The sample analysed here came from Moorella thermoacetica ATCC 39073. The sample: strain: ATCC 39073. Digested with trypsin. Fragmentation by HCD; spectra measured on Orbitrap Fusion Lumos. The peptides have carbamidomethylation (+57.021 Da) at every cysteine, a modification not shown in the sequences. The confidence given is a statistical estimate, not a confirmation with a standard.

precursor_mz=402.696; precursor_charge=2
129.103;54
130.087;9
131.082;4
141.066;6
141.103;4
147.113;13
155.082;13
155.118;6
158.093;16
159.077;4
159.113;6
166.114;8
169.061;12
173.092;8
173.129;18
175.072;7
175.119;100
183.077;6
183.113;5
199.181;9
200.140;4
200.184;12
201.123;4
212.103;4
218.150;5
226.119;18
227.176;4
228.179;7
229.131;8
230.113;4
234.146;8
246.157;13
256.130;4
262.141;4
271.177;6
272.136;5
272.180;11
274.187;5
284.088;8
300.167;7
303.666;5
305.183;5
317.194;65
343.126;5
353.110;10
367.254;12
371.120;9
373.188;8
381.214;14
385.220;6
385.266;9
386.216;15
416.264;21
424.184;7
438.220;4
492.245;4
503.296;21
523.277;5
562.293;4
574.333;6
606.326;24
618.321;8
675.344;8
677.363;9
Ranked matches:
1. EGDSVAAR | 0.99
PTMs: none | Formula: C31H53N11O14 | Theoretical neutral mass: 803.3773 Da | Share of listed intensity explained: 41% | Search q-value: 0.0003 | Neutral mass: 803.377 Da
Identified fragments: 158.093: y1-NH3+, 159.077: a2+, 169.061: b2-H2O+, 175.119: y1+, 229.131: y2-NH3+, 246.157: y2+, 284.088: b3-H2O+, 300.167: y3-NH3+, 317.194: y3+, 371.120: b4-H2O+, 416.264: y4+, 503.296: y5+, 618.321: y6+, 675.344: y7+